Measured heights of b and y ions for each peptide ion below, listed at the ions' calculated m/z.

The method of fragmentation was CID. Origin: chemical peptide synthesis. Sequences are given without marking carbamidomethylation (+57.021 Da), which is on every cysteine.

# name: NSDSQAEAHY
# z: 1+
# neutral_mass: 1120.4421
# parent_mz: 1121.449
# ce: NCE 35
# Product m/z | I | annotation
319.14 | 4 | y2
390.18 | 9 | y3
519.22 | 9 | y4
532.20 | 3 | b5
590.26 | 12 | y5
603.24 | 6 | b6
718.32 | 2 | y6
732.28 | 6 | b7
803.32 | 15 | b8
805.35 | 48 | y7
920.37 | 13 | y8
940.38 | 100 | b9
1007.41 | 7 | y9

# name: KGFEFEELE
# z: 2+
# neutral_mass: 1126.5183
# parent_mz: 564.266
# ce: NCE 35
# Product m/z | I | annotation
261.14 | 15 | y2
333.19 | 1 | b3
390.19 | 5 | y3
434.20 | 6 | b7++
462.23 | 14 | b4
490.74 | 15 | b8++
519.23 | 57 | y4
609.30 | 11 | b5
666.30 | 6 | y5
738.35 | 14 | b6
795.34 | 2 | y6
867.39 | 51 | b7
980.47 | 100 | b8

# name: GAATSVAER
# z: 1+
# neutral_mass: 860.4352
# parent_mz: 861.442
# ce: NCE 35
# Product m/z | I | annotation
301.15 | 25 | b4
304.16 | 22 | y2
375.20 | 35 | y3
388.18 | 22 | b5
474.27 | 68 | y4
487.25 | 55 | b6
558.29 | 31 | b7
561.30 | 97 | y5
662.35 | 86 | y6
687.33 | 43 | b8
733.38 | 100 | y7
804.42 | 25 | y8